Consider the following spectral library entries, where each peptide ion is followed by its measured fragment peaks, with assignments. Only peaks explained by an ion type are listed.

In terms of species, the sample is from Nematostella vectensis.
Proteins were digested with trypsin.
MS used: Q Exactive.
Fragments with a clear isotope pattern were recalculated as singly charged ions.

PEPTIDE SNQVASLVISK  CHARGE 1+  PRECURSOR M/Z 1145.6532
234.144: 7 "y2"
330.139: 21 "b3"
347.229: 9 "y3"
371.231: 7 "int VASL"
429.207: 22 "b4"
446.297: 45 "y4"
483.214: 4 "b5-NH3"
500.246: 25 "b5"
559.380: 29 "y5"
569.264: 7 "b6-H2O"
587.279: 19 "b6"
646.411: 33 "y6"
682.350: 54 "b7-H2O"
683.339: 30 "b7-NH3"
700.361: 54 "b7"
717.449: 39 "y7"
781.417: 46 "b8-H2O"
782.401: 59 "b8-NH3"
799.429: 100 "b8"
894.499: 22 "b9-H2O"
895.489: 20 "b9-NH3"
912.512: 57 "b9"
999.548: 6 "b10"
1058.628: 8 "y10"
1127.633: 37 "parent-H2O"
ID confidence: very strong, 99%

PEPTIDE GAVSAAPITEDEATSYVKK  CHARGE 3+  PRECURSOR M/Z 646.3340
136.076: 3 "immonium Y"
143.118: 4 "int AV-CO"
147.113: 5 "y1"
159.077: 9 "int SA"
159.113: 3 "int VS-CO"
169.097: 4 "int AP"
171.113: 3 "int AV"
183.149: 13 "int PI-CO"
187.108: 5 "int VS"
187.144: 3 "int IT-CO"
211.144: 6 "int PI"
215.139: 2 "int IT"
228.134: 6 "b3"
230.114: 3 "int SAA"
240.134: 6 "int AAP"
258.145: 3 "int AVS"
275.208: 5 "y2"
312.192: 5 "int PIT"
315.166: 2 "b4"
374.277: 3 "y3"
556.261: 4 "int PITED"
624.372: 3 "y5"
725.418: 4 "y6"
796.453: 4 "y7"
925.502: 6 "y8"
1040.521: 10 "y9"
1169.571: 10 "y10"
1270.615: 36 "y11"
1383.701: 4 "y12"
1462.750: 8 "y13-H2O"
1480.751: 100 "y13"
1551.791: 22 "y14"
1622.823: 6 "y15"
1709.855: 17 "y16"
ID confidence: very strong, 99%

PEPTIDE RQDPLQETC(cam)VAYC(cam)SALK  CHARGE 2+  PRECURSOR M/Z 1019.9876
147.113: 3 "y1"
260.197: 3 "y2"
319.106: 1 "int C(cam)SA"
331.234: 2 "y3"
383.168: 1 "b3-NH3"
400.194: 18 "b3"
418.267: 2 "y4"
578.298: 3 "y5"
610.332: 1 "b5"
738.392: 1 "b6"
741.356: 3 "y6"
812.397: 2 "y7"
867.434: 1 "b7"
1227.578: 5 "b10"
1298.610: 11 "b11"
1461.675: 1 "b12"
1639.777: 8 "y14"
1779.768: 1 "b15"
2038.960: 100 "parent"
ID confidence: very strong, 99%